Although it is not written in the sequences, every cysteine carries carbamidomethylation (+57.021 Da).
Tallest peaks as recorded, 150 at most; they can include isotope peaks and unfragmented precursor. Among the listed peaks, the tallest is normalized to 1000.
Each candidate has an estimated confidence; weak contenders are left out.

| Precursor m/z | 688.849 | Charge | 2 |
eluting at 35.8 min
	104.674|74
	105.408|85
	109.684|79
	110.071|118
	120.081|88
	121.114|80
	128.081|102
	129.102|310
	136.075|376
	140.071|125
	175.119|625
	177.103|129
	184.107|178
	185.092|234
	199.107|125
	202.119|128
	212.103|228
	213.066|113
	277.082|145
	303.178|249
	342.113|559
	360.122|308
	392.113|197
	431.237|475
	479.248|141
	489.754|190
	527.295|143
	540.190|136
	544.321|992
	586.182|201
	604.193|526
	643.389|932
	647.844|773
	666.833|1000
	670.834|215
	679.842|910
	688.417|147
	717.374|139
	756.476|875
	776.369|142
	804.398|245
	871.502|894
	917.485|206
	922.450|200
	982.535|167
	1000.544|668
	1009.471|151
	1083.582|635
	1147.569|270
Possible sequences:
  QTM(+15.99)EDLVIQQR [firm]
Modified residues: oxidation on M3
Molecular formula: C56H97N17O21S
Calculated mass: 1375.6766 Da
Taxon: Toxoplasma gondii
Fragment matches:
175.119: y1+
202.119: a2+
212.103: b2-H2O+
303.178: y2+
360.122: b3-NH3+
392.113: int M(+15.99)ED
431.237: y3+
527.295: y4-NH3+
544.321: y4+
604.193: b5-NH3+
643.389: y5+
679.842: precursor-H2O++
756.476: y6+
871.502: y7+
982.535: y8-H2O+
1000.544: y8+
1083.582: y9-CH4SO+

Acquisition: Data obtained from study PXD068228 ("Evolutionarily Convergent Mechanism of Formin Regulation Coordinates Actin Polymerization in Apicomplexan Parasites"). Source species: Toxoplasma gondii ME49. Sample details: strain: ME49; extract: in-gel tryptic digest. Proteins were subjected to digestion with trypsin. Tandem mass spectra were obtained on Orbitrap Eclipse.